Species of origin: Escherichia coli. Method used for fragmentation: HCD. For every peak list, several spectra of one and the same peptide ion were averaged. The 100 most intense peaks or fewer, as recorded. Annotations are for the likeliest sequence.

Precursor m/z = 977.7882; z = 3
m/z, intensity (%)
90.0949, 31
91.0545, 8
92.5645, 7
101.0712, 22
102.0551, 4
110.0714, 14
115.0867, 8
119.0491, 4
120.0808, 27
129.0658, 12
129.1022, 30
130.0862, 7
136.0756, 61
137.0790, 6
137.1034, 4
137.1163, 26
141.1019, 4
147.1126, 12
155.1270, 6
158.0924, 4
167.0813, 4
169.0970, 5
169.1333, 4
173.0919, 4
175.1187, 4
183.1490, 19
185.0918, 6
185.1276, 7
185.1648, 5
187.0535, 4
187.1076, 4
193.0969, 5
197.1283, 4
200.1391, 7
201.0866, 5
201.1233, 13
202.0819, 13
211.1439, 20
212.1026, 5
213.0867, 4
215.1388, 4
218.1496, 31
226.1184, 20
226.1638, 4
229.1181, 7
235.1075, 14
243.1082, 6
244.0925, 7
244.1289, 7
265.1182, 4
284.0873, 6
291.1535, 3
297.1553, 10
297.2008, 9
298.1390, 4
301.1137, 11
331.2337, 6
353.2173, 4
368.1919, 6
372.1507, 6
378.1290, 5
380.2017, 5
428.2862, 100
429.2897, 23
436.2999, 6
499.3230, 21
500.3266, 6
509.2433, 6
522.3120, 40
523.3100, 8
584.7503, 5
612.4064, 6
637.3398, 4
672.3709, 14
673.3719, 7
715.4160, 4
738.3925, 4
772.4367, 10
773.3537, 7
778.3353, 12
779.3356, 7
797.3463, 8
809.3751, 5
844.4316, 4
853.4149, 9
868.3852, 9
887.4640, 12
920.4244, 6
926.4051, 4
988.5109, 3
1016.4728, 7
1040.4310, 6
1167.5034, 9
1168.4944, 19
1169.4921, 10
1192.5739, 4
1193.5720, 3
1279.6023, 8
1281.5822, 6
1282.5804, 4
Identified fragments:
m/z 147.1126: y1
m/z 218.1496: y2
m/z 331.2337: y3
m/z 428.2862: y4
m/z 499.3230: y5
m/z 612.4064: y6
m/z 772.4367: y7
m/z 887.4640: y8
m/z 988.5109: y9
m/z 1192.5739: y11
m/z 1279.6023: y12
m/z 129.0658: b2
m/z 244.0925: b3
m/z 797.3463: b7
m/z 868.3852: b8
m/z 1168.4944: b11
m/z 584.7503: b11^2+
m/z 1281.5822: b12
m/z 129.1022: y1-18
m/z 130.0862: y1-17
m/z 200.1391: y2-18
m/z 201.1233: y2-17
m/z 101.0712: a2
m/z 141.1019: int. AP-28
m/z 169.0970: int. AP
m/z 183.1490: int. PL-28
m/z 185.1276: int. LA
m/z 187.1076: int. VS
m/z 202.0819: int. SN
m/z 211.1439: int. PL
m/z 229.1181: int. DI
m/z 235.1075: int. YA
m/z 244.1289: int. DK
m/z 301.1137: int. GQD
m/z 353.2173: int. APLA
m/z 372.1507: int. AGQD
m/z 378.1290: int. N(+0.98)FD
m/z 120.0808: immonium F
m/z 136.0756: immonium Y
m/z 137.0790: immonium Y 13C
m/z 429.2897: y4 13C
m/z 500.3266: y5 13C
m/z 1169.4921: b11 13C
m/z 1193.5720: y11 13C
m/z 1282.5804: b12 13C
Ranked matches:
  GAN(+0.98)FDKYAGQDIVSNASCTTN(+0.98)C(+57.02)LAPLAK (firm)
Modifications: deamidation on N3, deamidation on N21 and carbamidomethylation on C22
Molecular formula: C124H195N33O45S2
Explained intensity: 60%
Order not fixed by the main ion series: G1-A2, F4-Y7, G9-D11, V13-A16, C18-T19